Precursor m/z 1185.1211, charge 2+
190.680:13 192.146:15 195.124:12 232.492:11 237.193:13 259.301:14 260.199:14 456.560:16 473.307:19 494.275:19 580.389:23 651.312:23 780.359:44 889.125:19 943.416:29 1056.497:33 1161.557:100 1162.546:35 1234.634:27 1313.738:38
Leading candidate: AALEHEEYITDAINNIVAAAIK
Match probability: 0.90
Competing matches: none found
PTMs: none
Elemental formula: C105H169N27O35
Error: +0.1 ppm
Explained intensity: 39%
Cleavages seen: 6 of 21
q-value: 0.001
Protein match: Ferritin (HMP0721_1703, E6MHZ8)
Organism: Pseudoramibacter alactolyticus
Matched peaks:
- b7, 780.359
- y13, 1313.738
- b9, 1056.497
- b8, 943.416
- b6, 651.312
- y5, 473.307
- y2, 260.199

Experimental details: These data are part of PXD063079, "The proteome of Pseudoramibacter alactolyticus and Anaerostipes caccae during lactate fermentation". The study covers Anaerostipes caccae and Pseudoramibacter alactolyticus. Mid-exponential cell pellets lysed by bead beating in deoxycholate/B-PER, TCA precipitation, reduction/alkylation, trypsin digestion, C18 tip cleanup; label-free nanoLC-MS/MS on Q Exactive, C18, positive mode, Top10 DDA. Sample details: material: cells; time: mid-exponential phase. The peptides result from digestion with trypsin. Fragmentation: HCD; instrument: Q Exactive.